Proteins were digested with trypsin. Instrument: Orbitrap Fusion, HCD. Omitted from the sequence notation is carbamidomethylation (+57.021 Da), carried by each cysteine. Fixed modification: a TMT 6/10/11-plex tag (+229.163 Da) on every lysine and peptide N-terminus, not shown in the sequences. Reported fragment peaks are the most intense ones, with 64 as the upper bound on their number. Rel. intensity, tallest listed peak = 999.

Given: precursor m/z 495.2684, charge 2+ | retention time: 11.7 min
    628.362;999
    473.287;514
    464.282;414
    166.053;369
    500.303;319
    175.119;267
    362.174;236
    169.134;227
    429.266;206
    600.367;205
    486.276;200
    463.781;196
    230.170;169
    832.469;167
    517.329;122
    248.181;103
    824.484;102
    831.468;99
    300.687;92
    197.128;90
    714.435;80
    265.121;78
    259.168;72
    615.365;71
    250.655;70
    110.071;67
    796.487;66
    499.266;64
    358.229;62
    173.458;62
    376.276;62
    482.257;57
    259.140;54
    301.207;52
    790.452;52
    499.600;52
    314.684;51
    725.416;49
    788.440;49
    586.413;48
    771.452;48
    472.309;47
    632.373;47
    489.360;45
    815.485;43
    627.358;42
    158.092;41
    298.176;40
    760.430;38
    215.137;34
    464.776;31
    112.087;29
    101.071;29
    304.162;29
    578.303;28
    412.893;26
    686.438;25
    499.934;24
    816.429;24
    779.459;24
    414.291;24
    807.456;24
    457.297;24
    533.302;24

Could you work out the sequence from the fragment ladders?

Precursor at m/z 495.2684 and 2+, hence neutral mass 988.522 Da.

The y series goes from the C-terminus, and its starting value is water plus a proton (19.018):
y1 166.053: +147.035 = M(+15.99)
y2 265.121: +99.068 = V
y3 362.174: +97.053 = P
Last y -> MH+ (whole peptide): 627.36 = a stretch that the mass alone does not identify

From a start of one proton (1.007), the b ions read from the N-terminal end:
b1 301.207: +300.200 = A with the terminal +229.16
b2 429.266: +128.059 = Q
b3 500.303: +71.037 = A
b4 628.362: +128.059 = Q
b5 725.416: +97.054 = P
b6 824.484: +99.068 = V
From: last b ion; to: whole peptide (MH+ - H2O); difference: 147.03 = M(+15.99)

Peptide: AQAQPVM(+15.99) | calculated mass: 988.521 Da.

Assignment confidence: 0.99
Assigned peaks: Imm-Q (101.071); y1 (166.053); whole tag (230.170); y2 (265.121); y3-CH4SO (298.176); b1 (301.207); y3 (362.174); b2 (429.266); a3 (472.309); b3 (500.303); a4 (600.367); b4 (628.362); b5 (725.416); a6 (796.487); b6-NH3 (807.456); b6 (824.484)